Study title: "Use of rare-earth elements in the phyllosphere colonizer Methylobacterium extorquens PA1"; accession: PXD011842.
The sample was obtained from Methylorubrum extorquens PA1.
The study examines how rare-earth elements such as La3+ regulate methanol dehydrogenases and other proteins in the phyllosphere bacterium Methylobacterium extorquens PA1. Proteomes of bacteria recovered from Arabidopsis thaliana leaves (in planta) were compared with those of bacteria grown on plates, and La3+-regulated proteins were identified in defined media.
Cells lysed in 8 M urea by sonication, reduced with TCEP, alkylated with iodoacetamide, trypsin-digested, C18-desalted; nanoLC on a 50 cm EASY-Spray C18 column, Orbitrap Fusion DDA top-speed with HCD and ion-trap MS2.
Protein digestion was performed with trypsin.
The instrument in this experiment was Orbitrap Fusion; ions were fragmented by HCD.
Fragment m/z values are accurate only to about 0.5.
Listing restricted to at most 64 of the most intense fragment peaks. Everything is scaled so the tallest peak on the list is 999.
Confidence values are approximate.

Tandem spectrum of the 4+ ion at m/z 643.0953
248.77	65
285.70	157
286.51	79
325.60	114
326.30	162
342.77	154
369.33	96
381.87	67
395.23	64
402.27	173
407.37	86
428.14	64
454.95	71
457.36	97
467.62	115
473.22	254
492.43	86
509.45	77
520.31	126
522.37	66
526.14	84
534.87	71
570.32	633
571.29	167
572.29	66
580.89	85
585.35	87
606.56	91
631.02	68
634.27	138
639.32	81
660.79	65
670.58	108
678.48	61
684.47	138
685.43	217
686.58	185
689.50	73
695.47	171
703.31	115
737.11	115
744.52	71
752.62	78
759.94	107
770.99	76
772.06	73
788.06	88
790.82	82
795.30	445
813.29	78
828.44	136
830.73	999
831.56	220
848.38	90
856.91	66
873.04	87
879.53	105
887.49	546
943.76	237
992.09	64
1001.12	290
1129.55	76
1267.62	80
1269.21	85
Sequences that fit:
* ADRPELMPLDEHLAALLNPALNR (confidence 99%)
Mods: none; Chemical formula: C112H185N33O34S; Mass error: +1.5 ppm; Backbone bonds with an ion: 8 of 22; From protein: UvrABC system protein B (uvrB, A0AAX3WCL1); Position in protein: 34-56; Order not fixed by the main ion series: A1-E5, L6-M7, P8-E11, L13-L17, L21-R23
Peak assignments:
342.77 y6^2
402.27 y3
407.37 b7^2
473.22 y4
570.32 y5
571.29 y5 M+1
634.27 b11^2
684.47 y6
703.31 b12^2
795.30 y21^3 or b14^2
813.29 b7
830.73 y15^2 or b15^2
943.76 b17^2
1001.12 y18^2
1267.62 b11